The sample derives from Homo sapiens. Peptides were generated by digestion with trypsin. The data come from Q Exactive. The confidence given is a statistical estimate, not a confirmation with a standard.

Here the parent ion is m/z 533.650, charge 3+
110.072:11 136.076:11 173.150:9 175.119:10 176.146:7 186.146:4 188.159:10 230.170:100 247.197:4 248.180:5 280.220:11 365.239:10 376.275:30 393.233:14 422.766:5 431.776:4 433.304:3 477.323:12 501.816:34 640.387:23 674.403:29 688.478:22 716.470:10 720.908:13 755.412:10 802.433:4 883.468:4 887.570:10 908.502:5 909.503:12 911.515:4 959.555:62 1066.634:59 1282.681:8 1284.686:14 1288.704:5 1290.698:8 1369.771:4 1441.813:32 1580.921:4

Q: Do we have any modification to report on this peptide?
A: Yes, it has a TMT 6/10/11-plex tag on the N-terminus, a TMT 6/10/11-plex tag on K1 and a TMT 6/10/11-plex tag on K7.

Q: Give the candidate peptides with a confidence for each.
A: (tmt)-K(tmt)EQDYTK(tmt)
Match confidence: 99%

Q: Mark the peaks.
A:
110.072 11 unassigned
136.076 11 imm. Y
173.150 9 unassigned
175.119 10 unassigned
176.146 7 unassigned
186.146 4 unassigned
188.159 10 unassigned
230.170 100 intact tag
247.197 4 unassigned
248.180 5 unassigned
280.220 11 unassigned
365.239 10 unassigned
376.275 30 y1
393.233 14 unassigned
422.766 5 b3 2+
431.776 4 unassigned
433.304 3 unassigned
477.323 12 y2
501.816 34 unassigned
640.387 23 y3
674.403 29 unassigned
688.478 22 a2
716.470 10 b2
720.908 13 unassigned
755.412 10 y4
802.433 4 unassigned
883.468 4 y5
887.570 10 unassigned
908.502 5 unassigned
909.503 12 unassigned
911.515 4 unassigned
959.555 62 b4
1066.634 59 unassigned
1282.681 8 unassigned
1284.686 14 unassigned
1288.704 5 unassigned
1290.698 8 unassigned
1369.771 4 unassigned
1441.813 32 unassigned
1580.921 4 unassigned

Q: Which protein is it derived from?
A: Early endosome antigen 1 (EEA1, Q15075), residues 314 to 320.

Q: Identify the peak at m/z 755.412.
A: It is y4 at m/z 755.412: the last 4 residues (DYTK), charge 1+.

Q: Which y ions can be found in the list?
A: y1, y2, y3, y4 and y5.

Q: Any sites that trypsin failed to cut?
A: Missed sites: 1, after K1.